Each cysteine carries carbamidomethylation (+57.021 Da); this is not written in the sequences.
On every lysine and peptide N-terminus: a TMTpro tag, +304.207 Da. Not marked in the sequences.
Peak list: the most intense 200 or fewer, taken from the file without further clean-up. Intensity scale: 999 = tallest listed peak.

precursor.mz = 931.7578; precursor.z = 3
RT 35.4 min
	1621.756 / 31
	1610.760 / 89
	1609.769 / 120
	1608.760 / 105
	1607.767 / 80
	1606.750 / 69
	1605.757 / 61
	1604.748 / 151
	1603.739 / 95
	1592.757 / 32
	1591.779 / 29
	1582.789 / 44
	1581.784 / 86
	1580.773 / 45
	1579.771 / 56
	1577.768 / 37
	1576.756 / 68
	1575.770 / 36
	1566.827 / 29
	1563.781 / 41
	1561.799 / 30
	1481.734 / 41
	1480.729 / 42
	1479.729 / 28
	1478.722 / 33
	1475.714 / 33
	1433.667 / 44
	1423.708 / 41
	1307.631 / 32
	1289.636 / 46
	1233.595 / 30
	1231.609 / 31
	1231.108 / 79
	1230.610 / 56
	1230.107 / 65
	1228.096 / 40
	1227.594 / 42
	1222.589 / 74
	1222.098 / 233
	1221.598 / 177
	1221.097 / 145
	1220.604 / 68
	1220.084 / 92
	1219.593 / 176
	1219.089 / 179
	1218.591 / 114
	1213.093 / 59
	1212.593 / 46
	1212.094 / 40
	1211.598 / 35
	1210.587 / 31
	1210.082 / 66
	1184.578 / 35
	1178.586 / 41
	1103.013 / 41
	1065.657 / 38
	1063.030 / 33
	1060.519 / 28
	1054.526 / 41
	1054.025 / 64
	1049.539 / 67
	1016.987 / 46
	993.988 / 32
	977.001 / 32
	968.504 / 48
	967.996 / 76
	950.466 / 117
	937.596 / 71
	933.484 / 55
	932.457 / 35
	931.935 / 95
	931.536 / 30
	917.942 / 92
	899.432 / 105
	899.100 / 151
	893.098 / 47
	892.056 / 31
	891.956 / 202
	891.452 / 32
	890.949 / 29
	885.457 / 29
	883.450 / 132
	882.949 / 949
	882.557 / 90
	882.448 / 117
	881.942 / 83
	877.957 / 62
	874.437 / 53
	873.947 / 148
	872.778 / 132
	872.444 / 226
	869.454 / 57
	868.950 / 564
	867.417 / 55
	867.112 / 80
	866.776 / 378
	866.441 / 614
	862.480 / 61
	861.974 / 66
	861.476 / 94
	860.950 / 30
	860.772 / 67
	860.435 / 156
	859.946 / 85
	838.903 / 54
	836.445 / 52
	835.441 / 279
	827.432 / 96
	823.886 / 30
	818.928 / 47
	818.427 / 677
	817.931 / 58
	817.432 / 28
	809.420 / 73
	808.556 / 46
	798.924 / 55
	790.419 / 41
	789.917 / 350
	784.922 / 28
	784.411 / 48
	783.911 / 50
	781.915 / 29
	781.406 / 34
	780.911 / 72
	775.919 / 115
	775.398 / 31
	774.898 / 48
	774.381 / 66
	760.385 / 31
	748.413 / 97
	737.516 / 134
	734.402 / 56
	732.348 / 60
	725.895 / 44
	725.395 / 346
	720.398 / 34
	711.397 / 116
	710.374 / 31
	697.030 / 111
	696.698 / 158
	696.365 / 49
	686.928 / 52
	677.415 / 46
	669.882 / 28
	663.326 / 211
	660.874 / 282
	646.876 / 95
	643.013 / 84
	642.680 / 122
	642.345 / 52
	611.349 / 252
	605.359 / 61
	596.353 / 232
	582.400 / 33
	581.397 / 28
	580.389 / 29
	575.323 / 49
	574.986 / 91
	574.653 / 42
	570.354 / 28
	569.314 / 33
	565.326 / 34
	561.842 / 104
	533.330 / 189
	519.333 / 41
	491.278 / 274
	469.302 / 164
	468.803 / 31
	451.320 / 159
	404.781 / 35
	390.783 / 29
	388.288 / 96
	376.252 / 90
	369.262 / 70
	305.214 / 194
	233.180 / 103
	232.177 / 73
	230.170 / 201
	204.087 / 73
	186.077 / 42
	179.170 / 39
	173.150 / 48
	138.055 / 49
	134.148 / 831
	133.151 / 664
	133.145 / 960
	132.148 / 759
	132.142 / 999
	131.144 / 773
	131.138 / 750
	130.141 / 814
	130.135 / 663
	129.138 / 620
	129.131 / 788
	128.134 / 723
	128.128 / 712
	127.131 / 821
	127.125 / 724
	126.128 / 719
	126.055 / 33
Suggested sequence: ADGDS[+79.9663]KGS[+79.9663]EEVDSHCK
Confidence in the match: 0.99
Lower-ranked matches: -
Modifications: phosphorylation on S5 and phosphorylation on S8 | Calculated monoisotopic mass: 2792.2547 Da | Precursor mass error: -1.1 ppm | Explained intensity: 50% | Cleavages seen: 11 of 15 | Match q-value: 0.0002 | Protein match: Ribosomal biogenesis protein LAS1L (LAS1L, Q9Y4W2) | Organism: Homo sapiens
Annotation:
126.128: tag reporter
127.125: tag reporter
127.131: tag reporter
128.128: tag reporter
128.134: tag reporter
129.131: tag reporter
129.138: tag reporter
130.135: tag reporter
130.141: tag reporter
131.138: tag reporter
131.144: tag reporter
132.142: tag reporter
132.148: tag reporter
133.145: tag reporter
133.151: tag reporter
134.148: tag reporter
305.214: intact tag
376.252: b1
451.320: y1
491.278: b2
611.349: y2
663.326: b4
732.348: b5-H3PO4
748.413: y3
817.432: y4-H2O
823.886: b10-H3PO4++
835.441: y4
836.445: y4 M+1
899.100: p-H3PO4+++
899.432: p-H3PO4+++ M+1
933.484: y11-H3PO4++
950.466: y5
1016.987: y12-H3PO4++
1049.539: y6
1103.013: y14-H3PO4++
1178.586: y7
1307.631: y8
1433.667: y10-H3PO4

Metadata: The sample was taken from Homo sapiens. CSK lysis, reduction/alkylation, LysC/trypsin digestion, TMTpro 16plex labelling, pooling, high pH reversed-phase fractionation, Fe-NTA phosphopeptide enrichment; nanoLC on Aurora C18, 100 min gradient, Orbitrap Exploris 480 turboTMTpro, HCD. Sample details: strain: HEC-50B; material: cells; time: 12 days culture; extract: phosphopeptides (Fe-NTA enrichment); mixed conditions: wild type and MAPK14 knockout, 2D monolayer and 3D spheroid; fraction: 4. Enzyme: trypsin. The spectra come from Orbitrap Exploris 480, and fragmentation was by HCD.